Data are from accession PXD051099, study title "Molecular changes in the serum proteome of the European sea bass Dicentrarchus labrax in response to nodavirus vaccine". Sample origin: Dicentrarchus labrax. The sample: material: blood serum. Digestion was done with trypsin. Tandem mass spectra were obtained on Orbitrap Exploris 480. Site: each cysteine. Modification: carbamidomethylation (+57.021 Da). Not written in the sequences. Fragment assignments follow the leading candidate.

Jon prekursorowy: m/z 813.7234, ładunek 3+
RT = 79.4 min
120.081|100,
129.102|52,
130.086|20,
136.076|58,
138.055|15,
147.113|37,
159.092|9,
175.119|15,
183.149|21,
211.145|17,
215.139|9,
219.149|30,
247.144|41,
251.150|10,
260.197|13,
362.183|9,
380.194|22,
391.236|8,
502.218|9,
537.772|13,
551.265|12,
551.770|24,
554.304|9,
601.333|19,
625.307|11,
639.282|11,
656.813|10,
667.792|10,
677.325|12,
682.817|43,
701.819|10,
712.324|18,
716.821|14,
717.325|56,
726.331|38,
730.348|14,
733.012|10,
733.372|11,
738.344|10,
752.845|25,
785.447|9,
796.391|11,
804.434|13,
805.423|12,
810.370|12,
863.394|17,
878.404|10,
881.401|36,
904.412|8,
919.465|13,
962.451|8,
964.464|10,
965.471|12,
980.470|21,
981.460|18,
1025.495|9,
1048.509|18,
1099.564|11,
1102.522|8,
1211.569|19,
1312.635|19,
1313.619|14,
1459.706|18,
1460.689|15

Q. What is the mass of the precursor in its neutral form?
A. A neutral mass of 2438.148 Da follows from (m/z − 1.00728) × 3.

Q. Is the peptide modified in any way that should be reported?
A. No reportable modification.

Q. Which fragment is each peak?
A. 147.113 y1 +K, 260.197 y2 +I, 391.236 y3 +M, 554.304 y4 +Y, 804.434 y6 +HL, 919.465 y7 +D, 1048.509 y8 +E, 1211.569 y9 +Y, 1312.635 y10 +T, 656.813 y10 2+, 1459.706 y11 +F, 730.348 y11 2+, 733.012 y18 3+, 380.194 b3 +ELH, 810.370 b7, 881.401 b8 +A, 980.470 b9 +V, 129.102 y1-H2O, 130.086 y1-NH3, 362.183 b3-H2O, 677.325 b6-H2O, 863.394 b8-H2O, 962.451 b9-H2O, 215.139 a2, 219.149 int VF-CO, 247.144 int VF, 251.150 int LH, 120.081 immonium F, 136.076 immonium Y

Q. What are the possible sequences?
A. ELHSEVDAVFTYEDHLYMIK
Certainty: 99%
Could also be: n/a